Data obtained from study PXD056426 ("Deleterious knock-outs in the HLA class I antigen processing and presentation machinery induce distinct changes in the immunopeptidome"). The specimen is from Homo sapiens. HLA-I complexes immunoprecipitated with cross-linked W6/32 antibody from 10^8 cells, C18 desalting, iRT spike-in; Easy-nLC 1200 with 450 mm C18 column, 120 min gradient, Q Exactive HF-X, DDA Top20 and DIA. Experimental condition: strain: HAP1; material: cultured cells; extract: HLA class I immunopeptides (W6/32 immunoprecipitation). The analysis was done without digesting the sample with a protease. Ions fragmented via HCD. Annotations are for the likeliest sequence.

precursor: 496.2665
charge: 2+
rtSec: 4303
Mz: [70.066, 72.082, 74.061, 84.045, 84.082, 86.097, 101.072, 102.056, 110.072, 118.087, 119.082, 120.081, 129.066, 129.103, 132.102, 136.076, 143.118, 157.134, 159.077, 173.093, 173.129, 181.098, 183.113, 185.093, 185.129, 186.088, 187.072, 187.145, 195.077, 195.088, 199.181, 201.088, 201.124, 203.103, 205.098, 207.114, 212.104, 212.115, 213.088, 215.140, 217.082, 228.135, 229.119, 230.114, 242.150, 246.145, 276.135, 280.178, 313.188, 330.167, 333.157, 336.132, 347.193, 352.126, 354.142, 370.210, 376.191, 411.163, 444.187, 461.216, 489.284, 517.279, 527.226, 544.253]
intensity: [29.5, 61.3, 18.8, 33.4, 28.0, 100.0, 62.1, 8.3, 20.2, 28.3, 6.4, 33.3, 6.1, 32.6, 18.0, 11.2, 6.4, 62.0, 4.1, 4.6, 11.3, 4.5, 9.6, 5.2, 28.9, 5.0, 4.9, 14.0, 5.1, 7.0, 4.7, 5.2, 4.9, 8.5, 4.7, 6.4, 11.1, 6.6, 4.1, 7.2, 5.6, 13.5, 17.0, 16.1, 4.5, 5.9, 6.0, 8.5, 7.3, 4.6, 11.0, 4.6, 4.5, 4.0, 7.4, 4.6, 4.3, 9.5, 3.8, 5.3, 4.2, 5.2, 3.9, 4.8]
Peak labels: 118.09 y1, 246.15 y2, 347.19 y3, 185.13 b2, 313.19 b3, 370.21 b4, 517.28 b5, 228.14 y2-H2O, 229.12 y2-NH3, 330.17 y3-NH3, 157.13 a2, 489.28 a5, 186.09 internal QG, 205.10 internal GF, 212.10 internal QT-H2O, 230.11 internal QT, 242.15 internal LQ, 276.14 internal FQ, 333.16 internal QGF, 461.22 internal QGFQ, 72.08 imm(V), 74.06 imm(T), 84.05 imm(Q-NH3), 86.10 imm(L/I), 101.07 imm(Q), 120.08 imm(F)
Putative IDs:
1. ALQGFQTQV | 99%
PTMs: none
Elemental formula: C44H70N12O14
Calculated mass: 990.5134 Da
Mass error: +5.0 ppm
Intensity explained: 62%
Bonds covered: 7 of 8
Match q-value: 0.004
From protein: E3 ubiquitin-protein ligase TRIM47 (TRIM47, Q96LD4)
Species: Homo sapiens
Neutral mass: 990.518 Da